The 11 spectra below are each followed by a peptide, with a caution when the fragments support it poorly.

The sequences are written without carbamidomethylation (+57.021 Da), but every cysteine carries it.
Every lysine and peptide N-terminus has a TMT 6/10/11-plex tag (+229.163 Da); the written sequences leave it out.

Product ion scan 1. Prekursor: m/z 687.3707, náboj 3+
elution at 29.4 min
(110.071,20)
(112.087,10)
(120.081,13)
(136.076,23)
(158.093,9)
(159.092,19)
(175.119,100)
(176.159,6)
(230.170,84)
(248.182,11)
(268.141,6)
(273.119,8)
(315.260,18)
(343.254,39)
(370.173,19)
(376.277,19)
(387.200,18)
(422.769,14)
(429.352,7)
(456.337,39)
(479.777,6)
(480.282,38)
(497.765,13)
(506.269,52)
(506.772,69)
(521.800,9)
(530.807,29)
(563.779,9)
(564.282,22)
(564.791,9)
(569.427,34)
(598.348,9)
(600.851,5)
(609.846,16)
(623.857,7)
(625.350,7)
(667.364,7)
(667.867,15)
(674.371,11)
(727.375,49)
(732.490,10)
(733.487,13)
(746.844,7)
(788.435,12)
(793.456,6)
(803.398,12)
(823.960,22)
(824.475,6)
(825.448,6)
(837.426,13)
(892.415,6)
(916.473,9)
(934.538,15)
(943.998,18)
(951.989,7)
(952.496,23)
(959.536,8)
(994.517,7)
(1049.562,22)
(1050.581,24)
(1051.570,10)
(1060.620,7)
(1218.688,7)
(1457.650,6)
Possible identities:
1. LLIYSN[Deamidated]N[Deamidated]QRPSGVPDR: 98%
Modified residues: deamidation on N6 and deamidation on N7
Backbone bonds with an ion: 9 of 15
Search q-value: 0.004
Residues whose order the peaks leave open: S5-N6, Q8-R9, P10-V13, P14-D15
Peak labels:
- 112.087: imm. R-NH3
- 136.076: imm. Y
- 158.093: y1-NH3
- 175.119: y1
- 230.170: tag ion
- 273.119: y2-NH3
- 315.260: a1
- 343.254: b1
- 370.173: y3-NH3
- 387.200: y3
- 456.337: b2
- 497.765: y9-NH3 2+
- 506.269: y9 2+
- 563.779: y10 2+
- 569.427: b3
- 667.364: b9 2+
- 727.375: y7
- 732.490: b4
- 934.538: b6
- 994.517: y9-NH3
- 1049.562: b7

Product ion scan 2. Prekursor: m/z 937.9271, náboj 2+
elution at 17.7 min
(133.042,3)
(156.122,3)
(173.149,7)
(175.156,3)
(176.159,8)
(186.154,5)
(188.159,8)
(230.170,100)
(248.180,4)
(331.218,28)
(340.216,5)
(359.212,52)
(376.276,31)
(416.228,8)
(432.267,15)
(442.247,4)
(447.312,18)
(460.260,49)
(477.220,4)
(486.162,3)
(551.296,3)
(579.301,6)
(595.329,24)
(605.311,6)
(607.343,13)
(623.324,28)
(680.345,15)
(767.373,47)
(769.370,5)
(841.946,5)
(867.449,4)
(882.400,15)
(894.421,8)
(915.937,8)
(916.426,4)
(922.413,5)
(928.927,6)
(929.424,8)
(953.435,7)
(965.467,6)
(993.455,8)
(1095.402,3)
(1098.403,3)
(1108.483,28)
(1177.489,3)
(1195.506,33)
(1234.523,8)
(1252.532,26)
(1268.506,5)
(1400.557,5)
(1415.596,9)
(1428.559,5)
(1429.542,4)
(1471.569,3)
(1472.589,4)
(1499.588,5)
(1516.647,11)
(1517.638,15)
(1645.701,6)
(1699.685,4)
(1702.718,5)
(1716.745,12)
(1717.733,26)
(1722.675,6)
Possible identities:
1. ETYGE[Dehydrated]MADCCAK: 90%
Modified residues: dehydration on E5
Backbone bonds with an ion: 10 of 11
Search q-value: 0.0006
Residues whose order the peaks leave open: E5-M6
Peak labels:
- 133.042: imm. C(cam)
- 230.170: tag ion
- 331.218: a1
- 359.212: b1
- 376.276: y1
- 432.267: a2
- 442.247: b2-H2O
- 447.312: y2
- 460.260: b2
- 477.220: y6 2+
- 595.329: a3
- 605.311: b3-H2O
- 607.343: y3
- 623.324: b3
- 680.345: b4
- 767.373: y4
- 882.400: y5
- 894.421: a6
- 922.413: b6
- 928.927: p-H2O 2+
- 929.424: p-H2O 2+ isotope
- 953.435: y6
- 993.455: b7
- 1108.483: b8
- 1177.489: y8-H2O
- 1195.506: y8
- 1234.523: y9-H2O
- 1252.532: y9
- 1268.506: b9
- 1415.596: y10
- 1499.588: b11
- 1516.647: y11
- 1517.638: y11 isotope

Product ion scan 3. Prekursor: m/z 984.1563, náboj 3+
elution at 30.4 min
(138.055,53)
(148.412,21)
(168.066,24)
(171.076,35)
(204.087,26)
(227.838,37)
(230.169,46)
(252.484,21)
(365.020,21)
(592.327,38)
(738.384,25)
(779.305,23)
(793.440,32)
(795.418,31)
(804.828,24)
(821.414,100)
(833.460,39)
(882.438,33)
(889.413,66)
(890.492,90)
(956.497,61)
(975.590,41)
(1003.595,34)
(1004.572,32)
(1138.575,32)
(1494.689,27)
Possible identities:
1. GFTGLQGLP[Oxidation]GP[Oxidation]P[Oxidation]GPSGDQGASGPAGPSGPR: 30%
2. GFTGLQGLP[Oxidation]GPP[Oxidation]GP[Oxidation]SGDQGASGPAGPSGPR: 10%
3. something else: 60%
Peak labels (first sequence):
- 171.076: internal P[Oxidation]G
- 230.169: tag ion
- 592.327: b4
- 738.384: y8
- 795.418: y9
- 833.460: b6
- 882.438: y10
- 889.413: y20 2+
- 890.492: b7
- 1003.595: b8
- 1138.575: y13
- 1494.689: y17

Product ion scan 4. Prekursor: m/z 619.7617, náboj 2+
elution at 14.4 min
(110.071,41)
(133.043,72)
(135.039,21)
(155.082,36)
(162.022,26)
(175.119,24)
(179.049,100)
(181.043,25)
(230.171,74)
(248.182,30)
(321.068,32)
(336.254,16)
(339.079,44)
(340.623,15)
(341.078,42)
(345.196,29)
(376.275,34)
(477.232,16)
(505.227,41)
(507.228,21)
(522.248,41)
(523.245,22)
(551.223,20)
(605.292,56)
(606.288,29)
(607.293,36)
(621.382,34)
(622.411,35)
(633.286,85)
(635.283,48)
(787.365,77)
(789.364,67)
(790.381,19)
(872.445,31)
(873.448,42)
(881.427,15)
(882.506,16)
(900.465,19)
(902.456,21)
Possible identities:
1. DCQPGLCC: 99%
Modified residues: only the fixed ones
Backbone bonds with an ion: 6 of 7
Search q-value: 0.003
Residues whose order the peaks leave open: P4-G5
Peak labels:
- 133.043: imm. C(cam)
- 179.049: y1
- 230.171: tag ion
- 321.068: y2-H2O
- 339.079: y2
- 345.196: b1
- 477.232: a2
- 505.227: b2
- 605.292: a3
- 633.286: b3
- 787.365: b5

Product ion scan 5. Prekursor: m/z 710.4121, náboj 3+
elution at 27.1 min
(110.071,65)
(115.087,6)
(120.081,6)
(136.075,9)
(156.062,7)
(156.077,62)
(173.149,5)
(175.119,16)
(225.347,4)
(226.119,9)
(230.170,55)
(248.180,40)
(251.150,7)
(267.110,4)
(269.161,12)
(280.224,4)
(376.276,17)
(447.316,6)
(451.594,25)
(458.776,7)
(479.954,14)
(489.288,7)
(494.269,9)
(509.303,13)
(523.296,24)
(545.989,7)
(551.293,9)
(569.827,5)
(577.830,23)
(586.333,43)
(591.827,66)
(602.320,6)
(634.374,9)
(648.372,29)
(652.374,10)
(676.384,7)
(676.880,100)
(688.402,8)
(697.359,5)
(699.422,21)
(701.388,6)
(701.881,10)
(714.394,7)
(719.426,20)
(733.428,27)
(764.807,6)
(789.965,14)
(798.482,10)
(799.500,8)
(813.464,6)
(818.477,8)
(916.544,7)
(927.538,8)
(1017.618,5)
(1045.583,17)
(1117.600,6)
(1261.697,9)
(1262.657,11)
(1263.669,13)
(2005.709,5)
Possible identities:
1. KAEEEHLGILGPQLH: 99%
Modified residues: only the fixed ones
Backbone bonds with an ion: 10 of 14
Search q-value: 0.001
Residues whose order the peaks leave open: K1-E4, P12-Q13
Peak labels:
- 110.071: imm. H
- 156.077: y1
- 226.119: internal PQ
- 230.170: tag ion
- 251.150: y2-H2O
- 267.110: internal EH
- 269.161: y2
- 458.776: b4 2+
- 494.269: y4
- 523.296: b5 2+
- 551.293: y5
- 591.827: b6 2+
- 648.372: b7 2+
- 676.880: b8 2+
- 733.428: b9 2+
- 789.965: b10 2+
- 818.477: b11 2+
- 916.544: b4
- 1045.583: b5

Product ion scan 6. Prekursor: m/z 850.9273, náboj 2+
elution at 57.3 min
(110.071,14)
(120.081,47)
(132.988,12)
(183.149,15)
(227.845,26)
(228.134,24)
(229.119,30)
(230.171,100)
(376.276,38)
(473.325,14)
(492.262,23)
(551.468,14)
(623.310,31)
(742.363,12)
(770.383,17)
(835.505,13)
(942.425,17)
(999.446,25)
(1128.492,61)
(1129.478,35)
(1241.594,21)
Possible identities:
1. FDMFGDGELLTQV: 99%
Modified residues: only the fixed ones
Backbone bonds with an ion: 7 of 12
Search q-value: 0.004
Residues whose order the peaks leave open: F1-D2, G5-D6, L10-V13
Peak labels:
- 120.081: imm. F
- 228.134: y2-H2O
- 229.119: y2-NH3
- 230.171: tag ion
- 492.262: b2
- 623.310: b3
- 770.383: b4
- 942.425: b6
- 999.446: b7
- 1128.492: b8
- 1241.594: b9

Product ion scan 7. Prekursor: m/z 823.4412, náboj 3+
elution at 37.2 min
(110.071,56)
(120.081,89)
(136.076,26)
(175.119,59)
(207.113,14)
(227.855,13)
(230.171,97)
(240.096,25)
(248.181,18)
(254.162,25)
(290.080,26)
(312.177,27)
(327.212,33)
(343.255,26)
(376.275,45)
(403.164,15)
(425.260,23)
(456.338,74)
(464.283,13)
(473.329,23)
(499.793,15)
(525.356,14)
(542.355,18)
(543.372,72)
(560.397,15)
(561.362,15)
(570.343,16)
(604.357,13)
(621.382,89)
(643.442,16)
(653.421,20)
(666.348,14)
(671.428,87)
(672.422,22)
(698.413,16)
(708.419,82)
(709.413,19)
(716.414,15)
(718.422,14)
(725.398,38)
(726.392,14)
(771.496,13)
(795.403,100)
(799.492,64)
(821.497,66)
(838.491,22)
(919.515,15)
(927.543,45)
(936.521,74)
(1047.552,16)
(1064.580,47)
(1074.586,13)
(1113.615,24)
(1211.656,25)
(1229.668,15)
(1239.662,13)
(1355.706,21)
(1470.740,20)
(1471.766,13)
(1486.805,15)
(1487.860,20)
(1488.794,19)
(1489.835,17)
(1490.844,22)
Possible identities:
1. LLSQQQADGSFQDLSPVIHR: 99%
Modified residues: only the fixed ones
Backbone bonds with an ion: 17 of 19
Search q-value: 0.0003
Residues whose order the peaks leave open: G9-S10, P16-V17
Peak labels:
- 110.071: imm. H
- 120.081: imm. F
- 175.119: y1
- 230.171: tag ion
- 312.177: y2
- 343.255: b1
- 425.260: y3
- 456.338: b2
- 525.356: b3-H2O
- 543.372: b3
- 604.357: y5-NH3
- 621.382: y5
- 653.421: b4-H2O
- 671.428: b4
- 708.419: y6
- 771.496: a5
- 799.492: b5
- 821.497: y7
- 919.515: y8-NH3
- 927.543: b6
- 936.521: y8
- 1047.552: y9-NH3
- 1064.580: y9
- 1113.615: b8
- 1211.656: y10
- 1239.662: b10-H2O
- 1355.706: y12
- 1470.740: y13

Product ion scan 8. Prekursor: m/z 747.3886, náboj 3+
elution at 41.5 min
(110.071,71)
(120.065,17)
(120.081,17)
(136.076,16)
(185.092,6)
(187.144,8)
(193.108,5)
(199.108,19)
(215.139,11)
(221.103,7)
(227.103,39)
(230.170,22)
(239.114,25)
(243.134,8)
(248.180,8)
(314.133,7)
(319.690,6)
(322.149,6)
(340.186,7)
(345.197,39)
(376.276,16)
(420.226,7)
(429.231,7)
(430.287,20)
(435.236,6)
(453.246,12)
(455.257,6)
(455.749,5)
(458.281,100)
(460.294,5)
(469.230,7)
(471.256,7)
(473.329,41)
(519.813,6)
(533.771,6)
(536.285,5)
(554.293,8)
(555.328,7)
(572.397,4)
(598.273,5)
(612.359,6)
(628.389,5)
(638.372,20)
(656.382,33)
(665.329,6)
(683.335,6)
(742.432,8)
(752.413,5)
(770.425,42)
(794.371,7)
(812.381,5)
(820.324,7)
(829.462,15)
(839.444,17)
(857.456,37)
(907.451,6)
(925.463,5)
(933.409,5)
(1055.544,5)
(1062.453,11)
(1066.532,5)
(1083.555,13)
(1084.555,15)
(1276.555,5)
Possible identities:
1. DIPTNSPELEETLTHTIT: 99%
Modified residues: only the fixed ones
Backbone bonds with an ion: 9 of 17
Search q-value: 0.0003
Residues whose order the peaks leave open: P7-E8, L9-T14, H15-I17
Peak labels:
- 110.071: imm. H
- 120.065: y1
- 185.092: internal SP
- 199.108: internal PT
- 215.139: y2-H2O
- 221.103: internal TH-H2O
- 227.103: internal PE
- 230.170: tag ion
- 239.114: internal TH
- 243.134: internal EL
- 314.133: internal SPE
- 340.186: internal PEL
- 345.197: b1
- 430.287: a2
- 453.246: y4-H2O
- 458.281: b2
- 469.230: internal PELE
- 471.256: y4
- 554.293: y5-H2O
- 555.328: b3
- 598.273: internal PELEE
- 628.389: a4
- 638.372: b4-H2O
- 656.382: b4
- 742.432: a5
- 752.413: b5-H2O
- 770.425: b5
- 829.462: a6
- 839.444: b6-H2O
- 857.456: b6
- 1066.532: b8-NH3
- 1083.555: b8
- 1084.555: b8 isotope

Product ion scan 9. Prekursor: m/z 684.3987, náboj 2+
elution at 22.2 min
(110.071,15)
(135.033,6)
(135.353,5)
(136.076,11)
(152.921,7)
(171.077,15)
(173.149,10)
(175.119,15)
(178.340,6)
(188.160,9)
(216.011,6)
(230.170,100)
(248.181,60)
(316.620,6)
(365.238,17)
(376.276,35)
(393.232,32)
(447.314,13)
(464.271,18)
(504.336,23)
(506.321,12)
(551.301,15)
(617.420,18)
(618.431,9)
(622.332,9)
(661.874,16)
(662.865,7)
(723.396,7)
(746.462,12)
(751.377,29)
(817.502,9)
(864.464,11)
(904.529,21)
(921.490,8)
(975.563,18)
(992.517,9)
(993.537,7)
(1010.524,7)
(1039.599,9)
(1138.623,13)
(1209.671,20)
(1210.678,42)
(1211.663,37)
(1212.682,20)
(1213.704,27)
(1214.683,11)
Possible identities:
1. YASAELGAK: 99%
Modified residues: only the fixed ones
Backbone bonds with an ion: 8 of 8
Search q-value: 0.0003
Residues whose order the peaks leave open: none
Peak labels:
- 136.076: imm. Y
- 230.170: tag ion
- 365.238: a1
- 376.276: y1
- 393.232: b1
- 447.314: y2
- 464.271: b2
- 504.336: y3
- 551.301: b3
- 617.420: y4
- 622.332: b4
- 746.462: y5
- 751.377: b5
- 817.502: y6
- 864.464: b6
- 904.529: y7
- 921.490: b7
- 975.563: y8
- 992.517: b8

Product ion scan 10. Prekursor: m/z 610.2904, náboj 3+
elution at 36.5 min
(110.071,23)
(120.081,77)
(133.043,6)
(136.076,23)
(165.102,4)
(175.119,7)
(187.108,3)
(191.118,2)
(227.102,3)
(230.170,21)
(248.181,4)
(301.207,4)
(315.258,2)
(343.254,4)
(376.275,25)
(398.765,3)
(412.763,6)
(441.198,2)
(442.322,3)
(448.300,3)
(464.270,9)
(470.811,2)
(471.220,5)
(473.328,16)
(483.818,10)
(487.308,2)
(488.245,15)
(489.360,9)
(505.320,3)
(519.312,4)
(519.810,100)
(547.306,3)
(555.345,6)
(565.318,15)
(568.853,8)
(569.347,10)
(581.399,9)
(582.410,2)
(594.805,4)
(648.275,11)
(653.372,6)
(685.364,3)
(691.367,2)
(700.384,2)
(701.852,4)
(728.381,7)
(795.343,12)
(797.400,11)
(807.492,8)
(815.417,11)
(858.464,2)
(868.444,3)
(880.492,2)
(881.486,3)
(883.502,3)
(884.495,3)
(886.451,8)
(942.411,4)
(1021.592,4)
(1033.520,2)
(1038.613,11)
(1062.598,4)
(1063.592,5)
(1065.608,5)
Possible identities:
1. AYTYSAFFCPSER via the M+1 peak: 99%
Modified residues: only the fixed ones
Backbone bonds with an ion: 10 of 12
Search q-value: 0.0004
Residues whose order the peaks leave open: P10-E12
Peak labels:
- 120.081: imm. F
- 133.043: imm. C(cam)
- 136.076: imm. Y
- 175.119: y1
- 230.170: tag ion
- 301.207: b1
- 464.270: b2
- 471.220: y4-NH3
- 488.245: y4
- 547.306: b3-H2O
- 565.318: b3
- 648.275: y5
- 700.384: a4
- 728.381: b4
- 795.343: y6
- 797.400: b5-H2O
- 815.417: b5
- 868.444: b6-H2O
- 886.451: b6
- 942.411: y7
- 1033.520: b7

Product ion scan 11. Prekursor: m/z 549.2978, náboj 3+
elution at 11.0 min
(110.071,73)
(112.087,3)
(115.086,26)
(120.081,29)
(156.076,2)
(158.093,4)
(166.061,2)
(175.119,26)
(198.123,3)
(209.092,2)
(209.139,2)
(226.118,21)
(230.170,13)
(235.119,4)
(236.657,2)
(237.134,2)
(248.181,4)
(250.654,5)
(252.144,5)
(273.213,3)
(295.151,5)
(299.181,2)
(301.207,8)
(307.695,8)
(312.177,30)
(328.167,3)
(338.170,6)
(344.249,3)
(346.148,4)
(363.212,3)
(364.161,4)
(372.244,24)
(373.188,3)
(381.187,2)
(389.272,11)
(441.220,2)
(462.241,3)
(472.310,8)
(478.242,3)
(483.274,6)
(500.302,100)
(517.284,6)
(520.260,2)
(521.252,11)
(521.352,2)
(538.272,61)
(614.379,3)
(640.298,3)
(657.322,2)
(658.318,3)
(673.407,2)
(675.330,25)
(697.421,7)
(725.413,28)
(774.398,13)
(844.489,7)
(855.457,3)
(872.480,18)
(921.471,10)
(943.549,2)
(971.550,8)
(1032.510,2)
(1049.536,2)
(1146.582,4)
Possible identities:
1. AAQPQFVHPEHR: 99%
Modified residues: only the fixed ones
Backbone bonds with an ion: 11 of 11
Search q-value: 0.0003
Residues whose order the peaks leave open: none
Peak labels:
- 110.071: imm. H
- 112.087: imm. R-NH3
- 120.081: imm. F
- 158.093: y1-NH3
- 175.119: y1
- 198.123: internal QP-CO
- 209.139: internal VH-CO
- 226.118: internal QP
- 230.170: tag ion
- 235.119: internal HP
- 237.134: internal VH
- 273.213: a1
- 295.151: y2-NH3
- 301.207: b1
- 312.177: y2
- 338.170: y5 2+
- 344.249: a2
- 346.148: internal HPE-H2O
- 364.161: internal HPE
- 372.244: b2
- 373.188: internal PQF
- 441.220: y3
- 472.310: a3
- 483.274: b3-NH3
- 500.302: b3
- 520.260: y4-H2O
- 538.272: y4
- 657.322: y5-H2O
- 675.330: y5
- 697.421: a5
- 725.413: b5
- 774.398: y6
- 844.489: a6
- 855.457: b6-NH3
- 872.480: b6
- 921.471: y7
- 971.550: b7
- 1049.536: y8
- 1146.582: y9

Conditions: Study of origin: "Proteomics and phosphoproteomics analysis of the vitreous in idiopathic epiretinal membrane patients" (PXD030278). The sample comes from Homo sapiens. Conditions of this sample: material: vitreous humor. Peptides were generated by digestion with trypsin. Fragmentation was carried out by HCD, with Orbitrap Exploris 480 as the instrument.